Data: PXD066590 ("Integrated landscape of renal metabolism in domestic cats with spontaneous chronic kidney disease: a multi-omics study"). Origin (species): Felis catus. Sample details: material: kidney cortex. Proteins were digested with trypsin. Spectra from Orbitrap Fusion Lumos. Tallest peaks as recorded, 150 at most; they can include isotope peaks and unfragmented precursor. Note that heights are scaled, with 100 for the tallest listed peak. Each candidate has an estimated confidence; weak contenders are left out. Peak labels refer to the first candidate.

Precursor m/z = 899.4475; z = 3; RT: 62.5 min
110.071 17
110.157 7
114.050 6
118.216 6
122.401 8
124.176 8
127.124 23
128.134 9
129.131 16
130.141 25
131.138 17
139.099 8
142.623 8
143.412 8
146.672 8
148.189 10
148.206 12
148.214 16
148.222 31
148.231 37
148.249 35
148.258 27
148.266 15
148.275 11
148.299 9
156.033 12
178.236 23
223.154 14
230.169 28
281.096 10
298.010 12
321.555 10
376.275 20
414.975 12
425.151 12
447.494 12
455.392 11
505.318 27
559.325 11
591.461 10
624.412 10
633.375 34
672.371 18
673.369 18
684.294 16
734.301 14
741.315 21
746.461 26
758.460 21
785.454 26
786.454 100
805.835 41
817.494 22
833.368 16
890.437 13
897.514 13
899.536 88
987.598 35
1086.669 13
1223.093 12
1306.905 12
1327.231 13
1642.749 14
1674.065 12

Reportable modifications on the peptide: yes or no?
Yes. On the peptide: carbamidomethylation on C4 and a TMT 6/10/11-plex tag on K21.

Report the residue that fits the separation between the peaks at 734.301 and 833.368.
Peak-to-peak difference 99.067; matches valine (V), residue mass 99.068.

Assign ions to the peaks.
110.071 imm(H), 127.124 reporter, 128.134 reporter, 129.131 reporter, 130.141 reporter, 131.138 reporter, 223.154 a2, 230.169 cleaved tag, 376.275 y1, 505.318 y2, 633.375 y3, 684.294 b11++, 734.301 b6, 741.315 b12++, 746.461 y4, 805.835 b13++, 817.494 y5, 833.368 b7, 987.598 y7, 1086.669 y8

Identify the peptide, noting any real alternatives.
HIDC[Carbamidomethyl]AHVYQNENEVGLAIQEK[TMT6plex] (99%)